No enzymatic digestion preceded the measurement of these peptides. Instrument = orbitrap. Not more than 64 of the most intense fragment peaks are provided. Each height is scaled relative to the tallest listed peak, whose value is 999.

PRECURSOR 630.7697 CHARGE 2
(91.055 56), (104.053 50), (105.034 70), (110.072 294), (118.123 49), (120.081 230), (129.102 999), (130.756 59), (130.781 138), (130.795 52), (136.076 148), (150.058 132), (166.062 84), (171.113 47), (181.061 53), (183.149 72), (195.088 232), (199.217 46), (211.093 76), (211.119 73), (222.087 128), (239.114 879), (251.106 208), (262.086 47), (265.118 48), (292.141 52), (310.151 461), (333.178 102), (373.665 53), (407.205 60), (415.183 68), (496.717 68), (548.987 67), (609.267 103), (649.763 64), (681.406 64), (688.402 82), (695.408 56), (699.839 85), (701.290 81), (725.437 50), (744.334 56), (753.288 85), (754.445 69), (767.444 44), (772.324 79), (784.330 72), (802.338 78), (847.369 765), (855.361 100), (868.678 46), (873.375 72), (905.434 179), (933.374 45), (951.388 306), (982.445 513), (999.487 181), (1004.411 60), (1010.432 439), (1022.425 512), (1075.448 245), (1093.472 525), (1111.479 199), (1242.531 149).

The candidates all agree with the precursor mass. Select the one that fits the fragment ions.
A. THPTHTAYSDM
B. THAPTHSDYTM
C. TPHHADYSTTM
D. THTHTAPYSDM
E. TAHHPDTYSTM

B fits best. b and y ions that find a matching peak: 4 for A, 11 for B, 4 for C, 5 for D and 6 for E.

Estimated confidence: 0.99
What each peak is:
y(1) +M: 150.06
y(2) +T: 251.11
y(6): 753.29
y(8) +PT: 951.39
y(9) +A: 1022.43
b(2) +TH: 239.11
b(3) +A: 310.15
b(4) +P: 407.21
b(8): 847.37
b(9) +Y: 1010.43
b(10) +T: 1111.48
y(8)-H2O: 933.37
y(9)-H2O: 1004.41
b(3)-H2O: 292.14
b(8)-H2O^2: 415.18
b(9)-H2O^2: 496.72
b(10)-H2O: 1093.47
a(2): 211.12
internal-YT: 265.12
internal-PTHSDY: 701.29
M immonium: 104.05
H immonium: 110.07
Y immonium: 136.08